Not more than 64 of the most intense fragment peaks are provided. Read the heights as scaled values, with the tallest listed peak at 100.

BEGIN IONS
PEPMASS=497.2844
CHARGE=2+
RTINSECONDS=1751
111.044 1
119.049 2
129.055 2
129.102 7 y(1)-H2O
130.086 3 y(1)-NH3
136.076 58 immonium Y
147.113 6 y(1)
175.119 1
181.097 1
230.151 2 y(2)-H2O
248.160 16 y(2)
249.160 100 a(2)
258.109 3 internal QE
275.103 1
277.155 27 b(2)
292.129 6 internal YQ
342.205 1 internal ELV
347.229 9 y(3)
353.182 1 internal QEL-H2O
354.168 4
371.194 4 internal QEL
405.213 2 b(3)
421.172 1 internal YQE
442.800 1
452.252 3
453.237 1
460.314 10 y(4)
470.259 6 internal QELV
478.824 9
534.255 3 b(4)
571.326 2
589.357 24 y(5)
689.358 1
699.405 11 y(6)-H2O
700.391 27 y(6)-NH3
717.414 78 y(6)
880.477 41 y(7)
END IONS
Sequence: IYQELVTK [0.99]
Bond coverage: 7 of 7; Protein: Transformation/transcription domain-associated protein (TRRAP, Q9Y4A5); Taxon: Homo sapiens; Residues the ladder does not order: none

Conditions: Species: Homo sapiens. Peptides were generated by digestion with trypsin. Fragmentation used: HCD.